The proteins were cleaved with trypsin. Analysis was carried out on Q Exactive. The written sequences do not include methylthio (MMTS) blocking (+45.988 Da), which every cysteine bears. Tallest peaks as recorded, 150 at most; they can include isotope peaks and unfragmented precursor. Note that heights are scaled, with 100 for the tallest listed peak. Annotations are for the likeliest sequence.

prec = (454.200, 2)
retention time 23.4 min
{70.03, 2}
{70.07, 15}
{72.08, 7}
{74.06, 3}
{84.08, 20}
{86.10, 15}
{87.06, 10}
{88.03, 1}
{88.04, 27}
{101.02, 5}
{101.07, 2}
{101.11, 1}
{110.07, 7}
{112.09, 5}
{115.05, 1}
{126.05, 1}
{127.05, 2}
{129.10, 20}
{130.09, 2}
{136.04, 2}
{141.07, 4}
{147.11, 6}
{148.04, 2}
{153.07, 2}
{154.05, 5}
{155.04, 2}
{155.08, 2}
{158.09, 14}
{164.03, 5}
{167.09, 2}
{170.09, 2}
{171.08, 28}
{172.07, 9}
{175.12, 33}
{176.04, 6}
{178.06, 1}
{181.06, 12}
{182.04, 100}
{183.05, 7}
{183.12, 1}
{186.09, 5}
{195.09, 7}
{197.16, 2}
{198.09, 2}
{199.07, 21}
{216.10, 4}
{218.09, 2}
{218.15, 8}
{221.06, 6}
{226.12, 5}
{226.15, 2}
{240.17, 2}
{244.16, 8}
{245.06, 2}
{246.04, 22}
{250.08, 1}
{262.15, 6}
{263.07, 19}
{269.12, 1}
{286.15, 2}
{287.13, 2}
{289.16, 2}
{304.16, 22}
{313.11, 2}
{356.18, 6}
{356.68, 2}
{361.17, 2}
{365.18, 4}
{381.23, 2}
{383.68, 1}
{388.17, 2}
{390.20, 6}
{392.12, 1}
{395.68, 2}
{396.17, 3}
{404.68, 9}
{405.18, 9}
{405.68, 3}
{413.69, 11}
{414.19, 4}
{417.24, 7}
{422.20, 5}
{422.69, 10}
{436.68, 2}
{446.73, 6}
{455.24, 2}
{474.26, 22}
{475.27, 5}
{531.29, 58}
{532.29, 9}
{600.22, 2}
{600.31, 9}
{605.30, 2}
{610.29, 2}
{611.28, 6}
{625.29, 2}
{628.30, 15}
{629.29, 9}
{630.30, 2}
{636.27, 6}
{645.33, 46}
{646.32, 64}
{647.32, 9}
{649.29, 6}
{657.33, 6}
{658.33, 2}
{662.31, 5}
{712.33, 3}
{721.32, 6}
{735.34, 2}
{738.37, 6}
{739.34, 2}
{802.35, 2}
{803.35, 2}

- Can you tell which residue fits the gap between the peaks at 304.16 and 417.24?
  They sit 113.08 apart, and that matches leucine or isoleucine (L/I) (residue mass 113.08).

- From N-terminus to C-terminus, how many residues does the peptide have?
  The peptide is 8 residues long.

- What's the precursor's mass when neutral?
  Neutral mass: 906.385 Da; formula: (m/z − 1.00728) × 2.

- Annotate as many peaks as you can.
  {"175.12": "y1", "304.16": "y2", "417.24": "y3", "474.26": "y4", "531.29": "y5", "645.33": "y6", "263.07": "b2", "158.09": "y1-NH3", "286.15": "y2-H2O", "287.13": "y2-NH3", "628.30": "y6-NH3", "388.17": "y7-NH3(2+)", "199.07": "b2-CH4SO", "245.06": "b2-H2O", "313.11": "b3-CH4SO", "88.04": "a1", "422.20": "parent-CH4SO(2+)", "86.10": "L/I immonium", "87.06": "N immonium", "112.09": "R-NH3 immonium", "475.27": "y4 iso1", "532.29": "y5 iso1"}

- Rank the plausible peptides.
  {"DM[+15.9949]NGGIER": "99%"}

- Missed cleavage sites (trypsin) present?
  Zero missed sites.

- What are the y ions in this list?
  y1, y2, y3, y4, y5 and y6.